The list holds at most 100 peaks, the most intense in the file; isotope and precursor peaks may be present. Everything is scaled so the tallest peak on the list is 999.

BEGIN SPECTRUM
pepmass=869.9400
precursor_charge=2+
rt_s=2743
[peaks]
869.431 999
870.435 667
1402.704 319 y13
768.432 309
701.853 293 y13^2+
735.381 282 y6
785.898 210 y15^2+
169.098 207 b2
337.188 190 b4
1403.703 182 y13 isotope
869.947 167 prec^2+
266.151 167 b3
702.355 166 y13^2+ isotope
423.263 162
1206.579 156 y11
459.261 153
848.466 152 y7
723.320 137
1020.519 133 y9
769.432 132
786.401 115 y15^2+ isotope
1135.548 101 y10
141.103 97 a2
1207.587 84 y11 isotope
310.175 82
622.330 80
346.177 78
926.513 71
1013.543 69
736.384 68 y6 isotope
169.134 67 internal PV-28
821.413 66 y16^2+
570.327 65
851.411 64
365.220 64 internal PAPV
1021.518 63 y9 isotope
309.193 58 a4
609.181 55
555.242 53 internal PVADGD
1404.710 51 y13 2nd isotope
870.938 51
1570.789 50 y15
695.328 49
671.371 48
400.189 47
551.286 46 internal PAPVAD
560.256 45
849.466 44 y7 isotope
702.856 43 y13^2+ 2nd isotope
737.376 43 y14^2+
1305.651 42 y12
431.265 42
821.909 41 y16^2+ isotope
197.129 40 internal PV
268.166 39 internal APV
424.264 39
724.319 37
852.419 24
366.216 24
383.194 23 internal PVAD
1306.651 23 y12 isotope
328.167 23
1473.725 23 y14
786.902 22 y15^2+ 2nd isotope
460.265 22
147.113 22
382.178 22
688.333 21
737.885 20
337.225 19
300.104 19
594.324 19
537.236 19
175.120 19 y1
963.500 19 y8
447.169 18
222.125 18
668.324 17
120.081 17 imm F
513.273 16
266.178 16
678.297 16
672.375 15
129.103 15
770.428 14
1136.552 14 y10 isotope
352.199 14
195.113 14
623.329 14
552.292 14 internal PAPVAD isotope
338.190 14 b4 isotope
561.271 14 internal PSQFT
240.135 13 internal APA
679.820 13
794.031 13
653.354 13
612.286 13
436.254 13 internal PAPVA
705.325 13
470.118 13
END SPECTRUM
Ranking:
- PAPAPVADGDIPSQFTR, probability 90%
Calculated monoisotopic mass: 1737.8686 Da
Mass error: -1.8 ppm
Share of listed intensity explained: 51%
Protein: Protein Smaug homolog 2 (SAMD4B, Q5PRF9)
Protein's organism: Homo sapiens
Order taken from the database: P12-T16

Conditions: In terms of species, the sample is from Homo sapiens. Spectra were acquired by HCD fragmentation.